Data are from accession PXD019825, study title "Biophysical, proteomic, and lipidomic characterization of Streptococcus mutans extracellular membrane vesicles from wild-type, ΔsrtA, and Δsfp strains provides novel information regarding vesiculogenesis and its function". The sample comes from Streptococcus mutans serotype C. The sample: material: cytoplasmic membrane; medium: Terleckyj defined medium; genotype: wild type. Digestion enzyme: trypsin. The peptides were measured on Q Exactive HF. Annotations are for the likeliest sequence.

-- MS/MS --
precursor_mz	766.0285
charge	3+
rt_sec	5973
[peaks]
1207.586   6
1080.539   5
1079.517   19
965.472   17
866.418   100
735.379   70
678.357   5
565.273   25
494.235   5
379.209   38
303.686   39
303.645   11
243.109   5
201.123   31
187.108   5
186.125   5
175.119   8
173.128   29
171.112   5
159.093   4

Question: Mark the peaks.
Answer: 175.119 (y1 +R); 379.209 (y3 +FG); 494.235 (y4 +D); 565.273 (y5 +A); 678.357 (y6 +I); 735.379 (y7 +G); 866.418 (y8 +M); 1079.517 (y10 +NV); 1207.586 (y11 +Q); 201.123 (b2 +SL); 173.128 (a2); 171.112 (internal IG); 243.109 (internal QN)

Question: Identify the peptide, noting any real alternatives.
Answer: SLIGANNGMC[Carbamidomethyl]AQNVMGIADFGR
Reliability: firm

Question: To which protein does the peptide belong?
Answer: Inositol monophosphatase family protein (IGS65_002575, A0AAX1K3Q8), residues 150 to 171.

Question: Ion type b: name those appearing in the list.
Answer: b2.

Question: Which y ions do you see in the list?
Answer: y1, y3, y4, y5, y6, y7, y8, y10 and y11.